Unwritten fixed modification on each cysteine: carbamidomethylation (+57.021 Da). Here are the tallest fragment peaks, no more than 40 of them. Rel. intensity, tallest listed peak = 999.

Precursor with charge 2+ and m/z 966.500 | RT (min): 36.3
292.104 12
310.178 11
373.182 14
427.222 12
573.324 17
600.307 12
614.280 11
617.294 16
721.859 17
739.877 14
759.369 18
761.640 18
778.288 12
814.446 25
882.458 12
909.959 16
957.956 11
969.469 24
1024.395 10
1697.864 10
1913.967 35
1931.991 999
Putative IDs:
#1 IGGPFQLTDMNGKPVTEK (60%)
Neutral mass: 1930.985 Da
Marked peaks: 573.324 y5, 600.307 b6, 721.859 y13-H2O++, 814.446 b8, 909.959 y17++, 1931.991 precursor

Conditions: Sample origin: Caulobacter vibrioides NA1000. Conditions of this sample: strain: NA1000; medium: PYE. Peptides were generated by digestion with trypsin. Measured on timsTOF Pro.